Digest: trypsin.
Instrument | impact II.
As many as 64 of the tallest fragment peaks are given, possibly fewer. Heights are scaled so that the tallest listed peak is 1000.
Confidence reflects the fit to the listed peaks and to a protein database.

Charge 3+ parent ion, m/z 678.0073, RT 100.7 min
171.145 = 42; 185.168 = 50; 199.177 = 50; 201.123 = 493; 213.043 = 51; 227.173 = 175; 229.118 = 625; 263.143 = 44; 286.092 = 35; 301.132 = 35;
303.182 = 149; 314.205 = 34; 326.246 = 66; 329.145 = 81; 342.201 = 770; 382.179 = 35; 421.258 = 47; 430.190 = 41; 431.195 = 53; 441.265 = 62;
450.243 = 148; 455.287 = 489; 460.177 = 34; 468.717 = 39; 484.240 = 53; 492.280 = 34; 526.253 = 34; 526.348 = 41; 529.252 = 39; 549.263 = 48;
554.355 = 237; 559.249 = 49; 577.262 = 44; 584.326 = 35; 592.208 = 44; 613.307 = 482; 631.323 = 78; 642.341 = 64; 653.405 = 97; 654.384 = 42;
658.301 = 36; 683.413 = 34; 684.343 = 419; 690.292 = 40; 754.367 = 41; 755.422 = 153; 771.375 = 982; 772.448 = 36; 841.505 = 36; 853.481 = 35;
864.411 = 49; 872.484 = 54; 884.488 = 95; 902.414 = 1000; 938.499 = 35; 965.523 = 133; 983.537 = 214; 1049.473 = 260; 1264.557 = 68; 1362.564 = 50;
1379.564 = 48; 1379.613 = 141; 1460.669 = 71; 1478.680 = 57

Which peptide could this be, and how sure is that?
DIILVVDNTFMSAYFQR
P(correct): 99%
Could also be: none found

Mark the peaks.
a(2) = 201.123, II internal = 227.173, b(2) = 229.118, y(2) = 303.182, a(3) = 314.205, VDN internal = 329.145, b(3) = 342.201, VDNT internal = 430.190, y(3) = 450.243, b(4) = 455.287, b(5) = 554.355, y(4) = 613.307, y(5) = 684.343, y(6) = 771.375, y(7) = 902.414, b(9)-H2O = 965.523, b(9) = 983.537, y(8) = 1049.473, y(10) = 1264.557, y(11)-NH3 = 1362.564, y(11) = 1379.613, y(12)-H2O = 1460.669, y(12) = 1478.680

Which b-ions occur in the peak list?
b2, b3, b4, b5 and b9.

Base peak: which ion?
The peak at m/z 902.414 is y(7): the last 7 residues (MSAYFQR), charge 1+.

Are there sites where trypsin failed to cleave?
Count: 0.